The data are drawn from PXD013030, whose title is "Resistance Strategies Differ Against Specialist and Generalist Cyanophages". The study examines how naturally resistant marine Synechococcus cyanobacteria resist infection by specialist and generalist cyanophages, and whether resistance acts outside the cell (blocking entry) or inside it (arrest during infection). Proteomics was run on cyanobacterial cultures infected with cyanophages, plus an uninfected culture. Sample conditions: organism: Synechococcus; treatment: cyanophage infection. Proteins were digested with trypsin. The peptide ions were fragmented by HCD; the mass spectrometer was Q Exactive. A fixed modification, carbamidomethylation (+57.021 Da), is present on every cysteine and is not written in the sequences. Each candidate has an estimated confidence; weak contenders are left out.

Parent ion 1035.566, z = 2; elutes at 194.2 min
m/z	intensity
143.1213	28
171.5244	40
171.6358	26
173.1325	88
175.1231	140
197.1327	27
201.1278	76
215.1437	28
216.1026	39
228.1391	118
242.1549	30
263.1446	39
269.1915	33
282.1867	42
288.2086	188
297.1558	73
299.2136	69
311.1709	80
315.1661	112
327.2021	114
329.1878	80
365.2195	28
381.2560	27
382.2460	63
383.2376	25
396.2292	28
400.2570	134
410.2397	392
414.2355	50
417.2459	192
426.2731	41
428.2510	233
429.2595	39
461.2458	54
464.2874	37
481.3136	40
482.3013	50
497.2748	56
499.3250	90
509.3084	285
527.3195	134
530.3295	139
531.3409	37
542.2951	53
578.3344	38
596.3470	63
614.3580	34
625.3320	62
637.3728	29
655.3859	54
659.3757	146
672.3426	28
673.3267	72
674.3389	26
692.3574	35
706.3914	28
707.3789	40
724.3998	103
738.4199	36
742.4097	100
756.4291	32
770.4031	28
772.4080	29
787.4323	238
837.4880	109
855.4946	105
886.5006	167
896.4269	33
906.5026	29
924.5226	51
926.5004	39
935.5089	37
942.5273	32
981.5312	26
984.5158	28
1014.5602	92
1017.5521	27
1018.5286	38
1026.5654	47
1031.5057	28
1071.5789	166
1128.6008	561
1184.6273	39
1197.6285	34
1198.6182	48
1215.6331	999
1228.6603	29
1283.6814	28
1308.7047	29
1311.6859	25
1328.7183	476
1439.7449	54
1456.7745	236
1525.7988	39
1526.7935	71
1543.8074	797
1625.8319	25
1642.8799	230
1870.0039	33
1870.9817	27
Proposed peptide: TVGGLVSQLSGGQVQELELR
Confidence in the match: confident, 99%
Mods: none | Formula: C88H152N26O31 | Intensity explained: 73% | Backbone bonds with an ion: 15 of 19 | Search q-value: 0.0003 | Specificity: one end was not made by the enzyme
Marked peaks: 1215.6331 [y11]; 1543.8074 [y14]; 1128.6008 [y10]; 1328.7183 [y12]; 410.2397 [b5-H2O]; 509.3084 [b6-H2O]; 787.4323 [y6]; 1456.7745 [y13]; 428.2510 [b5]; 1642.8799 [y15]; 417.2459 [y3]; 886.5006 [y7]; 1071.5789 [y9]; 659.3757 [y5]; 530.3295 [y4]; 400.2570 [a5]; 527.3195 [b6]; 327.2021 [int VGGL]; 315.1661 [b4]; 837.4880 [b9-H2O]; 855.4946 [b9]; 724.3998 [b8-H2O]; 742.4097 [b8]; 1014.5602 [y8]; 499.3250 [a6]; 297.1558 [b4-H2O]; 1526.7935 [y14-NH3]; 596.3470 [b7-H2O]; 1439.7449 [y13-NH3]; 924.5226 [b10-H2O]; 1198.6182 [y11-NH3]; 1026.5654 [precursor-H2O^2]; 926.5004 [y18-H2O^2]; 1525.7988 [y14-H2O]; 1184.6273 [b13]; 935.5089 [y18^2]; 1197.6285 [y11-H2O]; 1870.0039 [y18]; 942.5273 [b10]; 772.4080 [y14^2]; 770.4031 [y6-NH3]; 981.5312 [b11-H2O]; 1311.6859 [y12-NH3]